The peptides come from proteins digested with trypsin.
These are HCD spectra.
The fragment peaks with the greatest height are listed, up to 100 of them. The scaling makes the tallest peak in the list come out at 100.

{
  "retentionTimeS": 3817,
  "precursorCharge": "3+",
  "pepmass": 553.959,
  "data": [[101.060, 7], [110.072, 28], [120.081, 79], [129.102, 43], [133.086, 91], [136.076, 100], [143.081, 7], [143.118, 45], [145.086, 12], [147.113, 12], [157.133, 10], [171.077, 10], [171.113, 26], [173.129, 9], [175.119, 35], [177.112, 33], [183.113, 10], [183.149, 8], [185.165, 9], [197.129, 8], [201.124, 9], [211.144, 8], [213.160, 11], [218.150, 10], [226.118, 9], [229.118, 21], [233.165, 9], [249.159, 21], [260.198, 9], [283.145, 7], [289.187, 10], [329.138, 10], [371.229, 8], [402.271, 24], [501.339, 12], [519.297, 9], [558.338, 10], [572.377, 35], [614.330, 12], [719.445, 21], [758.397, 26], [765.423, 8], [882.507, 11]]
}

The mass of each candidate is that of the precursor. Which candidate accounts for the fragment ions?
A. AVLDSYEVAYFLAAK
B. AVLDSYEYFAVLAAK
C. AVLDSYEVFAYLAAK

Candidate B. b and y ions with a match: 6 for A, 9 for B and 6 for C.

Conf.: near certain
Ions assigned: imm(F) 120.08 | y1-H2O+ 129.10 | imm(Y) 136.08 | internal-AA 143.08 | a2+ 143.12 | y1+ 147.11 | b2+ 171.11 | internal-VL-CO 185.17 | y2-NH3+ 201.12 | internal-VL 213.16 | y2+ 218.15 | internal-LD 229.12 | y3+ 289.19 | y4+ 402.27 | y5+ 501.34 | y6+ 572.38 | y7+ 719.45 | y8+ 882.51